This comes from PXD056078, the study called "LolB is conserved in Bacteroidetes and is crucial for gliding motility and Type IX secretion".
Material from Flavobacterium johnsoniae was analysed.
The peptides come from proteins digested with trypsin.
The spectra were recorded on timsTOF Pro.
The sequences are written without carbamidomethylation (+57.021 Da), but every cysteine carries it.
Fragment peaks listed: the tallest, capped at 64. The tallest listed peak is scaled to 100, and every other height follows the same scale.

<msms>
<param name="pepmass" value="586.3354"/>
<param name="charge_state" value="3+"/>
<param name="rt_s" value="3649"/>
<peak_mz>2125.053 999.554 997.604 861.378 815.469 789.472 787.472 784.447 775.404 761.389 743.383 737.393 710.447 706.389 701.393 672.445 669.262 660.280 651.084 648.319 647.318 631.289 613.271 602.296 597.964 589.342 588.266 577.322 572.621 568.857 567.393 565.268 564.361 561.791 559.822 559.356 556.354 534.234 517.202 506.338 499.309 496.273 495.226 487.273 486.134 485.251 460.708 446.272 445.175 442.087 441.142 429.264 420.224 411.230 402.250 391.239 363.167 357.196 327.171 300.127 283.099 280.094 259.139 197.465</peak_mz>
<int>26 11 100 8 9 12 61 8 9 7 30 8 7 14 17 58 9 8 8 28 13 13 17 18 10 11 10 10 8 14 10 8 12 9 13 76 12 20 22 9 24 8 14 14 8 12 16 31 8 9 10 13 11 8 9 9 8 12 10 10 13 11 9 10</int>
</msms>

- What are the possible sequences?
  GNQAYIIPLDILGITR (confidence 0.99)

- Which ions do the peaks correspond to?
  259.139	y2-NH3
300.127	b3
363.167	int(QAY)
446.272	y4
499.309	y9^2
517.202	b5-NH3
534.234	b5
559.356	y5
647.318	b6
672.445	y6
743.383	b7-NH3
787.472	y7
997.604	y9

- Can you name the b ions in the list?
  b3, b5 and b6.

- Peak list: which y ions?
  y4, y5, y6, y7 and y9.